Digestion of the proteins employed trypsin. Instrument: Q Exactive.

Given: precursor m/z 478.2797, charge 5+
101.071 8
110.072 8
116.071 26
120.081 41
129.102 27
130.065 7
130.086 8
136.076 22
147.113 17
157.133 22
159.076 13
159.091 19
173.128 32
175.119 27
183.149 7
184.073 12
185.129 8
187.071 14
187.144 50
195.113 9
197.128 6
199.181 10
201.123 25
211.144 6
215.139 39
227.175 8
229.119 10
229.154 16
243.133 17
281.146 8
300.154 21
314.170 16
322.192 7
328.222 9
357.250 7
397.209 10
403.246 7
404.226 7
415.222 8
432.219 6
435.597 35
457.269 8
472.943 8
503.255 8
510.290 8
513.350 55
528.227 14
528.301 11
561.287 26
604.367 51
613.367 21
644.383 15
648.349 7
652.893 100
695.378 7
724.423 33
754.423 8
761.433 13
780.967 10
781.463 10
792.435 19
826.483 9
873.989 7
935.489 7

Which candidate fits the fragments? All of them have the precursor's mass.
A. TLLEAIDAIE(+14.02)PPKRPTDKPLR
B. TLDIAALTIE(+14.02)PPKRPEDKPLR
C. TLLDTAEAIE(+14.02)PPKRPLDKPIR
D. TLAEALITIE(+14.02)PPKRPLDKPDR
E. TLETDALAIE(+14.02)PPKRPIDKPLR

Final answer: A, TLLEAIDAIE(+14.02)PPKRPTDKPLR. For the b and y ions, the match counts are 16 for A, 3 for B, 4 for C, 3 for D and 3 for E.

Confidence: 90%
Ions assigned: 157.133: AI-CO internal, 159.076: DA-CO internal, 175.119: y1, 183.149: PL-CO internal, 185.129: AI internal, 187.071: DA internal, 187.144: a2, 195.113: PP internal, 197.128: b2-H2O, 199.181: LL-CO internal, 201.123: ID-CO internal, 211.144: PL internal, 215.139: b2, 227.175: LL internal, 229.119: ID internal, 243.133: LE internal, 300.154: AID internal, 314.170: LEA internal, 328.222: b3, 403.246: y10+++, 435.597: y11+++, 457.269: b4, 510.290: b5-H2O, 513.350: y4, 528.301: b5, 604.367: y10++, 644.383: y17+++, 652.893: y11++, 724.423: y12++, 780.967: y13++, 781.463: b14++, 826.483: y7, 873.989: y15++